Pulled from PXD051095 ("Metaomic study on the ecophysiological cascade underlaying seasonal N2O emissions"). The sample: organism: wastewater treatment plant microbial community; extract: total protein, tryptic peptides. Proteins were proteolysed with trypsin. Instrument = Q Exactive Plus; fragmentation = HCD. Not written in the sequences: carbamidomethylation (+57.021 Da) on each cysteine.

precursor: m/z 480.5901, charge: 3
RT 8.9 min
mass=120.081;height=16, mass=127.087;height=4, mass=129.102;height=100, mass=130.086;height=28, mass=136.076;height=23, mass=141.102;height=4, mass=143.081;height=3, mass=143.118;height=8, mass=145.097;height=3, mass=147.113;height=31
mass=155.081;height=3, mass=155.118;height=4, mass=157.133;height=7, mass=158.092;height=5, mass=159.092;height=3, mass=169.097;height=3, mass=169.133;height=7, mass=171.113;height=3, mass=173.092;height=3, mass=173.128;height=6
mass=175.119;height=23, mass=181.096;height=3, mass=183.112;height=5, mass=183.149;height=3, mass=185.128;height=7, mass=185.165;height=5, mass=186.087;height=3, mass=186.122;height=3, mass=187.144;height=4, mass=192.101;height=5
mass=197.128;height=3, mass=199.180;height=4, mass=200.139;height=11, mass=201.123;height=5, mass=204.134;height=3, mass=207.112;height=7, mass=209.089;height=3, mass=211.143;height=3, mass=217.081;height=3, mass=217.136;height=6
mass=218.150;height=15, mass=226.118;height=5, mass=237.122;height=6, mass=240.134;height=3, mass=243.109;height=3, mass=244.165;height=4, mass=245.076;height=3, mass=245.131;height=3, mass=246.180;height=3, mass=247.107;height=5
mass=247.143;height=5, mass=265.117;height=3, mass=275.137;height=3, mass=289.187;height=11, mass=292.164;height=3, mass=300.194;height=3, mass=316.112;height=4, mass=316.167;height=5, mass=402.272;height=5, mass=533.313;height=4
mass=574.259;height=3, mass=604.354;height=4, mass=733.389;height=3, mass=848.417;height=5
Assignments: y1-H2O = 129.102, y1 = 147.113, y1-NH3 = 130.086, imm. Y = 136.076, y2 = 218.150, y3 = 289.187, y2-H2O = 200.139, y2-NH3 = 201.123, y4 = 402.272, internal-AML = 316.167, y8 = 848.417, y5 = 533.313, y6 = 604.354, internal-DEA = 316.112, y3²⁺ = 145.097, y7 = 733.389, b2 = 292.164, b2-NH3 = 275.137
Top candidate: KYTAKDEAMLAAK
Chance of being right: 99%
Alternative assignments: -
Calculated mass: 1438.7490 Da | Intensity explained: 55% | Bonds covered: 9 of 12 | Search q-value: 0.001 | Precursor neutral mass: 1438.748 Da | Order not shown by the fragments: K1-Y2, T3-K5